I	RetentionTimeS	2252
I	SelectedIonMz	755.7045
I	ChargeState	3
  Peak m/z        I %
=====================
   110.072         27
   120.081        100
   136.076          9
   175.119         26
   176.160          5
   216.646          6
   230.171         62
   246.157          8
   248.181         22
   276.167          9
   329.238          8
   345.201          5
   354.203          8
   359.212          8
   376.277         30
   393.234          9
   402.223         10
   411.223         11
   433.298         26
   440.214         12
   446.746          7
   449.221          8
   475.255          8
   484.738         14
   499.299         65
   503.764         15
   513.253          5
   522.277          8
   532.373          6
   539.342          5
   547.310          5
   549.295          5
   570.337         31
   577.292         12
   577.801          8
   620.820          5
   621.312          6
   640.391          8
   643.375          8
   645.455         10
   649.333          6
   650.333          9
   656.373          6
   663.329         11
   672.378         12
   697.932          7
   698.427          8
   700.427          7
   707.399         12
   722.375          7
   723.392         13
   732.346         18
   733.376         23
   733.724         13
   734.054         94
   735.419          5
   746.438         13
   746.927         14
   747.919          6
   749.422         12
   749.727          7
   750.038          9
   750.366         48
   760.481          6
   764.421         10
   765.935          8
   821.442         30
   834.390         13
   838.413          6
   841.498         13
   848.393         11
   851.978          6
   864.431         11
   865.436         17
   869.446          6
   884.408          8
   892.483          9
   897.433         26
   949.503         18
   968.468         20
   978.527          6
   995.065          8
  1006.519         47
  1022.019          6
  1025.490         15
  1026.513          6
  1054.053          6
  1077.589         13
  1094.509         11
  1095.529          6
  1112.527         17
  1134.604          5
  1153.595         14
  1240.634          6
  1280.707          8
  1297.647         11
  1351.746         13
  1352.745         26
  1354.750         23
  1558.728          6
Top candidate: [+229.1629]-GN[+0.9840]FGGSFAGSFGGAGGHAPGVAR
Reliability: 95%
PTMs: a TMT 6/10/11-plex tag on the N-terminus and deamidation on N2
Formula: C97[13C]4H146N29[15N]O30
Explained intensity: 52%
Taxon: Rattus norvegicus
Residues the ladder does not order: G1-N2, P19-V21
Labelled peaks:
175.12 y1
246.16 y2
499.30 y5
570.34 y6
707.40 y7
354.20 y7²⁺
764.42 y8
821.44 y9
411.22 y9²⁺
892.48 y10
446.75 y10²⁺
949.50 y11
475.26 y11²⁺
1006.52 y12
503.76 y12²⁺
1153.60 y13
577.29 y13²⁺
1240.63 y14
620.82 y14²⁺
1297.65 y15
649.33 y15²⁺
402.22 b2
549.30 b3
663.33 b5
750.37 b6
897.43 b7
968.47 b8
1025.49 b9
1112.53 b10
1558.73 b16
848.39 b17²⁺
732.35 b6-H2O
1094.51 b10-H2O
722.38 a6
869.45 a7
750.04 p-NH3³⁺
110.07 imm H
120.08 imm F
230.17 whole tag

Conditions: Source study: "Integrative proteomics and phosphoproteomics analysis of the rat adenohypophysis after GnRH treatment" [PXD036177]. Taxon: Rattus norvegicus. Recorded for this sample: material: adenohypophysis; multiplexed conditions: negative control and GnRH (gonadorelin) treated. The protein sample was treated with trypsin for digestion. Instrument: Q Exactive HF; fragmentation: HCD.